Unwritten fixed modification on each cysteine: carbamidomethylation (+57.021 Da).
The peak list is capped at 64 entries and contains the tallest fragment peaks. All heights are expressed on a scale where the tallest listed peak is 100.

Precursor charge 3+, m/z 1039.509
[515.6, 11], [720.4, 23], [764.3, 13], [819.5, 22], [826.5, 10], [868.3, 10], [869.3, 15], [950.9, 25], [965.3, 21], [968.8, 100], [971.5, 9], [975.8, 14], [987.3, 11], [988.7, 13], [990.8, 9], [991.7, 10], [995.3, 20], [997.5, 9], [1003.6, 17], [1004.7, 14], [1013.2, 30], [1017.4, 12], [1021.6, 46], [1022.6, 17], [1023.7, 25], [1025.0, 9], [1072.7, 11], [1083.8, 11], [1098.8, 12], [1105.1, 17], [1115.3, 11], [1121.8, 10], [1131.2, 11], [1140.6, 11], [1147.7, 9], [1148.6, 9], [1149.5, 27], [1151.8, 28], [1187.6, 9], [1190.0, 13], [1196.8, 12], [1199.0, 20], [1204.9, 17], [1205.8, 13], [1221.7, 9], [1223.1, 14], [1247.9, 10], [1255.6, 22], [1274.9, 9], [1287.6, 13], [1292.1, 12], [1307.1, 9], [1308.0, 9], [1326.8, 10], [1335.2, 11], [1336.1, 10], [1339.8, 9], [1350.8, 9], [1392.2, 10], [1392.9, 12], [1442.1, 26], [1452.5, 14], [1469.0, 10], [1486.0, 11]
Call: AGVIETTFKEETETDLFGEQ[+0.9840]AVLCGGVSK
Confidence: 50%
Could also be: AGVIETTFKEETETDLFGEQAVLCGGVSK picked at isotope +1, probability 30%
Either deamidation, or the instrument picked a heavier isotope.
Measured neutral mass: 3115.505 Da
Ions assigned for the first candidate:
720.4  y7
819.5  y8 or b8
826.5  b15++
1140.6  b21-H2O++ or y21-H2O++
1148.6  y11
1149.5  y21++ or b21++
1187.6  y12-H2O or b11-H2O
1223.1  y22++
1255.6  b23++
1392.9  b26++
1486.0  b28++ or y27-H2O++

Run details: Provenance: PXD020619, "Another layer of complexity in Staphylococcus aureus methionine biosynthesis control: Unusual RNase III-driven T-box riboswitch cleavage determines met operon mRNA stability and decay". The sample originates from Staphylococcus aureus subsp. aureus str. Newman. The protease here was trypsin. These are CID spectra. Fragments were measured at unit resolution, so match them within 0.5 m/z.